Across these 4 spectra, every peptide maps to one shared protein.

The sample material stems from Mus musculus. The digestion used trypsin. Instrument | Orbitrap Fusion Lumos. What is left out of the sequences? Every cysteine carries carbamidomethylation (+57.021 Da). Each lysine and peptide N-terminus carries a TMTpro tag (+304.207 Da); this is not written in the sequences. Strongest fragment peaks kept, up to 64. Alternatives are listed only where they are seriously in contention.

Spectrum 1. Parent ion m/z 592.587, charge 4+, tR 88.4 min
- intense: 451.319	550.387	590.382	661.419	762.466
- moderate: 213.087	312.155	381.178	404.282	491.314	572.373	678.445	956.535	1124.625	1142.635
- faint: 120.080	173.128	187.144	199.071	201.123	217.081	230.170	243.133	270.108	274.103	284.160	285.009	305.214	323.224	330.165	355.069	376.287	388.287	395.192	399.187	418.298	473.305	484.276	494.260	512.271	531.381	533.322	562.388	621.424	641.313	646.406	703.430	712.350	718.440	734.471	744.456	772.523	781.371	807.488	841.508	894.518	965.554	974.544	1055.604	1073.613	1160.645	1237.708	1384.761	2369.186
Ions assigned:
451.319  y1
550.387  y2
621.424  y3
678.445  y4
807.488  y5
894.518  y6
965.554  y7
404.282  b1
491.314  b2
590.382  b3
661.419  b4
762.466  b5
974.544  b7
1073.613  b8
1160.645  b9
473.305  b2-H2O
572.373  b3-H2O
744.456  b5-H2O
841.508  b6-H2O
956.535  b7-H2O
1055.604  b8-H2O
1142.635  b9-H2O
1384.761  b11-H2O
376.287  a1
562.388  a3
734.471  a5
173.128  internal-SL-CO
199.071  internal-SE-H2O
201.123  internal-SL
213.087  internal-PD
217.081  internal-SE
243.133  internal-LE
274.103  internal-SEG
312.155  internal-PDV
330.165  internal-SLE
399.187  internal-PDVS
512.271  internal-PDVSL
641.313  internal-PDVSLE
305.214  intact tag
Leading candidate: VSVATPDVSLEASEGAVK
Est. probability: 99%

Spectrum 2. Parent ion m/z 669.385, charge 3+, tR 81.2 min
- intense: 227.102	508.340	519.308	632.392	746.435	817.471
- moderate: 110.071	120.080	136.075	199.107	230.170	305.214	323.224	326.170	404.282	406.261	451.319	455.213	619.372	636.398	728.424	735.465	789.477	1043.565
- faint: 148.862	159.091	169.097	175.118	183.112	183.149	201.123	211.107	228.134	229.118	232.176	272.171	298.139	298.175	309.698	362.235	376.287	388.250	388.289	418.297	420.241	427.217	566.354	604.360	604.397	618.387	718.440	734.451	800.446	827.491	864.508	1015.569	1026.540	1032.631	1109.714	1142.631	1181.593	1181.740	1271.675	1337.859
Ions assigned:
451.319  y1
508.340  y2
636.398  y3
735.465  y4
864.508  y5
404.282  b1
519.308  b2
632.392  b3
746.435  b4
817.471  b5
1043.565  b7
1142.631  b8
1271.675  b9
618.387  y3-H2O
619.372  y3-NH3
718.440  y4-NH3
728.424  b4-H2O
800.446  b5-NH3
1026.540  b7-NH3
376.287  a1
604.397  a3
789.477  a5
1015.569  a7
169.097  internal-AP
199.107  internal-PE-CO
201.123  internal-DI-CO
227.102  internal-PE
228.134  internal-IN
229.118  internal-DI
298.139  internal-APE
326.170  internal-PEV
455.213  internal-PEVE
305.214  intact tag
Leading candidate: VDINAPEVEVQGK
Est. probability: 99%

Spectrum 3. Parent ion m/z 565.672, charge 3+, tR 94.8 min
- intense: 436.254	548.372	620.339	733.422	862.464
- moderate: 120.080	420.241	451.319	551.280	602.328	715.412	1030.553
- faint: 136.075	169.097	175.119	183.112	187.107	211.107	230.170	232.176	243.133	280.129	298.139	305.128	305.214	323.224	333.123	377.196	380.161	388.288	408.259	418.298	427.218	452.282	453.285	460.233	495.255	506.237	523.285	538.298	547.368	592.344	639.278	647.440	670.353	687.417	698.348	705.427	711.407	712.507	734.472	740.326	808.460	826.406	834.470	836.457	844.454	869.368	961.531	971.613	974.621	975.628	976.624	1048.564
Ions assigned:
451.319  y1
548.372  y2
647.440  y3
734.472  y4
436.254  b1
620.339  b3
733.422  b4
862.464  b5
961.531  b6
1048.564  b7
602.328  b3-H2O
715.412  b4-H2O
844.454  b5-H2O
1030.553  b7-H2O
408.259  a1
592.344  a3
705.427  a4
834.470  a5
169.097  internal-VS-H2O
187.107  internal-VS
243.133  internal-LE
427.218  internal-PSLE
305.214  intact tag
Leading candidate: MPSLEVSVPK
Est. probability: 99%

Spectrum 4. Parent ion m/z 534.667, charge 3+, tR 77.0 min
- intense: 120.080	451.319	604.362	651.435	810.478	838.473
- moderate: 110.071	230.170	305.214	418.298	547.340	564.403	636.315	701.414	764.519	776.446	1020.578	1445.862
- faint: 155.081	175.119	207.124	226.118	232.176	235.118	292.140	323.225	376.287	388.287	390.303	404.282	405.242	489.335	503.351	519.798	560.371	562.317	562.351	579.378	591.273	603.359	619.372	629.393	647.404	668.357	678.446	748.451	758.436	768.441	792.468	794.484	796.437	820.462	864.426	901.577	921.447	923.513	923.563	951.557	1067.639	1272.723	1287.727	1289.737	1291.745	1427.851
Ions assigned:
451.319  y1
564.403  y2
651.435  y3
764.519  y4
901.577  y5
418.298  b1
547.340  b2
604.362  b3
701.414  b4
838.473  b5
951.557  b6
519.798  b7 2+
820.462  b5-H2O
1020.578  b7-H2O
390.303  a1
810.478  a5
923.563  a6
155.081  internal-GP
207.124  internal-PH-CO
235.118  internal-PH
292.140  internal-GPH
110.071  imm H
305.214  intact tag
Leading candidate: LEGPHLSLK
Est. probability: 99%

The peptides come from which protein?
AHNAK nucleoprotein (Ahnak, E9Q616).